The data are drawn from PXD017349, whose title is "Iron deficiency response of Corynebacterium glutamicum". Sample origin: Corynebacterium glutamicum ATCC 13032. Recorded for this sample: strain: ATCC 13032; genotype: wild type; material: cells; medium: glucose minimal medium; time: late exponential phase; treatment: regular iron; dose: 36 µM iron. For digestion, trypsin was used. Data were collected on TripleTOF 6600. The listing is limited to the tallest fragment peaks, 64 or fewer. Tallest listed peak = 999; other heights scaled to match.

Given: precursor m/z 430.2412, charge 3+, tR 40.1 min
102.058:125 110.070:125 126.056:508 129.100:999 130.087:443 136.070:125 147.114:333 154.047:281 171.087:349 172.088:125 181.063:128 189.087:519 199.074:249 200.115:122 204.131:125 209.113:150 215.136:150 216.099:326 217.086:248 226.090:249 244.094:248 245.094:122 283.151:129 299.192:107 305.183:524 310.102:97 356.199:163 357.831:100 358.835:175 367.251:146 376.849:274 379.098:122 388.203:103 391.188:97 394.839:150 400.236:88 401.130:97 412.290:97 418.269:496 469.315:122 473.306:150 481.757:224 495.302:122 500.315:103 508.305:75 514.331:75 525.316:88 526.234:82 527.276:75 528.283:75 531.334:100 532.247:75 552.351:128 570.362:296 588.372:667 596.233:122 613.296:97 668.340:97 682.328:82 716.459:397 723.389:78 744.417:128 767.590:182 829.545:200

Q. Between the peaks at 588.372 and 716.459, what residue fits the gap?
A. The residue mass of lysine (K) is 128.095, which matches the gap of 128.087.

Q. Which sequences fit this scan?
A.
#1 SENEIKGILGTK | 0.99

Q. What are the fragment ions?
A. y1 147.114, y3 305.183, y4 418.269, y6 588.372, y7 716.459, y8 829.545, y1-NH3 130.087, y5-NH3 514.331, y6-H2O 570.362, b2-H2O 199.074, a2 189.087, internal IKGI 412.290

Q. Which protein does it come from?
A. Large ribosomal subunit protein uL3 (rplC, Q8NT09), residues 2 to 13.

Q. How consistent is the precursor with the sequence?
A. Error in ppm: -1.3 (calculated m/z 430.2418).